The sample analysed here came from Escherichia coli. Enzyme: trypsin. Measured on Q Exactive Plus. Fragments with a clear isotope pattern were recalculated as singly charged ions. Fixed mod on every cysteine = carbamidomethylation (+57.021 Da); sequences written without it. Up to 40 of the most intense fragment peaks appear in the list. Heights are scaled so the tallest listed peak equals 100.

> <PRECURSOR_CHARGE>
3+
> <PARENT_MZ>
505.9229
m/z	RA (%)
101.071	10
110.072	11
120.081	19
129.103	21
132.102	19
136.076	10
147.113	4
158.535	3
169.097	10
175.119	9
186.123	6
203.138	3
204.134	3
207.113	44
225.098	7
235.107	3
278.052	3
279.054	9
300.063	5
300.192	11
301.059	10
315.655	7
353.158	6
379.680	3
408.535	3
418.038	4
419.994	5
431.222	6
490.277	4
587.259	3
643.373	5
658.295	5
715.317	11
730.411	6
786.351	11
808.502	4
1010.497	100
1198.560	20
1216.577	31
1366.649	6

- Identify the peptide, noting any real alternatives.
  SFSHQAGASSKQPAL, probability 99%

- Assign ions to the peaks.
  - 132.102: y1
- 203.138: y2
- 300.192: y3
- 643.373: y6
- 730.411: y7
- 235.107: b2
- 587.259: b5
- 658.295: b6
- 715.317: b7
- 786.351: b8
- 1216.577: b12
- 1198.560: b12-H2O
- 1366.649: b14-H2O
- 207.113: a2
- 169.097: int PA
- 225.098: int SH
- 353.158: int SHQ
- 431.222: int SSKQ
- 101.071: imm(Q)
- 110.072: imm(H)
- 120.081: imm(F)